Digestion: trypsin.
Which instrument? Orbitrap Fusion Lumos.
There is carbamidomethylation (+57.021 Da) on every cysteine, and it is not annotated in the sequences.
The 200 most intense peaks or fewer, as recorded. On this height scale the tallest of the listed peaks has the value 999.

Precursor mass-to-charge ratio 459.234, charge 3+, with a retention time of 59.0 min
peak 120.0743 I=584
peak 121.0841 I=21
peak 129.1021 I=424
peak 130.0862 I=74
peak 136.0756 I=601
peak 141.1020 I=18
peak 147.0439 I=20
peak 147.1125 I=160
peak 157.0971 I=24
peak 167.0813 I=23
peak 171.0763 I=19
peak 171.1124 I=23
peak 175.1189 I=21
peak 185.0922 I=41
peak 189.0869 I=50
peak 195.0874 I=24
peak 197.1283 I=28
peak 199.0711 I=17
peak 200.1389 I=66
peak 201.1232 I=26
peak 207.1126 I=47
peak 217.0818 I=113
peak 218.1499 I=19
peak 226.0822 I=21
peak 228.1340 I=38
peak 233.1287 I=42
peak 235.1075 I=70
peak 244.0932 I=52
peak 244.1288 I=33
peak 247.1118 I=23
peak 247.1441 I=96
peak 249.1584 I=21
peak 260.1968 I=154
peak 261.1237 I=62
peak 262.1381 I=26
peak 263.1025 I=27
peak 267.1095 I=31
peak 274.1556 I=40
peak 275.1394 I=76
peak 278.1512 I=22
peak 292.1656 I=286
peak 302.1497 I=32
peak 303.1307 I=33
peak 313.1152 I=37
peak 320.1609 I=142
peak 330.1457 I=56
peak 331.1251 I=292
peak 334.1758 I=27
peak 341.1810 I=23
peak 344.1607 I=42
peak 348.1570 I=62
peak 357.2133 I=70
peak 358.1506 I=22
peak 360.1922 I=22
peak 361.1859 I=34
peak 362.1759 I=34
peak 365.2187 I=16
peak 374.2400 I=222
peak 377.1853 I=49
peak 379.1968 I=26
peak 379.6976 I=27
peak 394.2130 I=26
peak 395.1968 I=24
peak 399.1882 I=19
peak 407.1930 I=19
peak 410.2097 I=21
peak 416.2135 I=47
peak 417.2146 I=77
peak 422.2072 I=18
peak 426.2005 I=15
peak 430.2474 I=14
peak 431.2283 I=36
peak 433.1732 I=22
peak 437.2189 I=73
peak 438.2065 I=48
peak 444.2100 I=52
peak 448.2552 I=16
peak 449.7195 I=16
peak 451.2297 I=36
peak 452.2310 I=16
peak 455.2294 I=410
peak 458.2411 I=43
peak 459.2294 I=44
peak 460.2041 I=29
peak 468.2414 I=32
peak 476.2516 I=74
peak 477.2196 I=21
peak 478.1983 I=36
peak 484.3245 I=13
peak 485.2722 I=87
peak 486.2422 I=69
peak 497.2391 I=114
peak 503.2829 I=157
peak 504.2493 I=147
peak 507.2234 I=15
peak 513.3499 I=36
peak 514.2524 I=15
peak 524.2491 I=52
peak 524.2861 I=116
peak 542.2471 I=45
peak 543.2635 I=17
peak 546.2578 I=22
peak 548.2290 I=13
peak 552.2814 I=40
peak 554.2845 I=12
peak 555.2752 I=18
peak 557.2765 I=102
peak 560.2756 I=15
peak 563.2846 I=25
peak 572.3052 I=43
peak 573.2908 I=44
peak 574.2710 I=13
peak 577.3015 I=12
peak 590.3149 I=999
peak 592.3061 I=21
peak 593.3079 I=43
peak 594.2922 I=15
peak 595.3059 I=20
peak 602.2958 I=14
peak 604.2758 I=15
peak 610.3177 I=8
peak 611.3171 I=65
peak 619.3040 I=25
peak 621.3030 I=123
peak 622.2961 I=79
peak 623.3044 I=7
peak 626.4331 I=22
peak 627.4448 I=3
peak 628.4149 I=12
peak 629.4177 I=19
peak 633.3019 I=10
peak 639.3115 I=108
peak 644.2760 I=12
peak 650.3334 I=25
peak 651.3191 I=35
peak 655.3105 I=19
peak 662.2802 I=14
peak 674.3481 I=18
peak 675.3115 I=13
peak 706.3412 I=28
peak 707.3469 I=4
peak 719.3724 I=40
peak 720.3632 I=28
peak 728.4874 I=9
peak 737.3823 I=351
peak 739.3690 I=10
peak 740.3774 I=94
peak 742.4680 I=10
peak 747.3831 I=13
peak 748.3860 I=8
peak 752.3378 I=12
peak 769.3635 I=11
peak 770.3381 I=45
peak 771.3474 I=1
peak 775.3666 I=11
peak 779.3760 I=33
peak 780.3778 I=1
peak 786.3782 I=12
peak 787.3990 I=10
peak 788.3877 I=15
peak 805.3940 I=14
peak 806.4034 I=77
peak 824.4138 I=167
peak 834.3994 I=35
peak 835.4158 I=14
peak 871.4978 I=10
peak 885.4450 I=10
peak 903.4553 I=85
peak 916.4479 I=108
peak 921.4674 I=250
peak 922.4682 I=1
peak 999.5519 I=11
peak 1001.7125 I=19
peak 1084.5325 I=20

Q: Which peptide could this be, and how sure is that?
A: YKYPSFSENLK
How sure: 98%

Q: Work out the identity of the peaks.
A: 147.11 -> y1; 260.20 -> y2; 374.24 -> y3; 503.28 -> y4; 590.31 -> y5; 737.38 -> y6; 824.41 -> y7; 921.47 -> y8; 1084.53 -> y9; 292.17 -> b2; 455.23 -> b3; 552.28 -> b4; 639.31 -> b5; 320.16 -> b5(2+); 786.38 -> b6; 129.10 -> y1-H2O; 130.09 -> y1-NH3; 357.21 -> y3-NH3; 485.27 -> y4-H2O; 572.31 -> y5-H2O; 573.29 -> y5-NH3; 719.37 -> y6-H2O; 720.36 -> y6-NH3; 360.19 -> y6-H2O(2+); 806.40 -> y7-H2O; 903.46 -> y8-H2O; 274.16 -> b2-H2O; 275.14 -> b2-NH3; 438.21 -> b3-NH3; 621.30 -> b5-H2O; 524.29 -> a4; 611.32 -> a5; 157.10 -> internal-PS-CO; 167.08 -> internal-PS-H2O; 185.09 -> internal-PS; 189.09 -> internal-SE-CO; 199.07 -> internal-SE-H2O; 200.14 -> internal-NL-CO; 207.11 -> internal-SF-CO; 217.08 -> internal-SE; 226.08 -> internal-EN-H2O; 228.13 -> internal-NL; 233.13 -> internal-YP-CO; 235.11 -> internal-SF; 244.09 -> internal-EN; 261.12 -> internal-YP; 313.12 -> internal-SEN-H2O; 330.15 -> internal-YPS-H2O; 331.13 -> internal-SEN; 348.16 -> internal-YPS; 444.21 -> internal-SENL; 476.25 -> internal-KYPS; 662.28 -> internal-PSFSEN; 136.08 -> imm(Y); 922.47 -> y8 M+1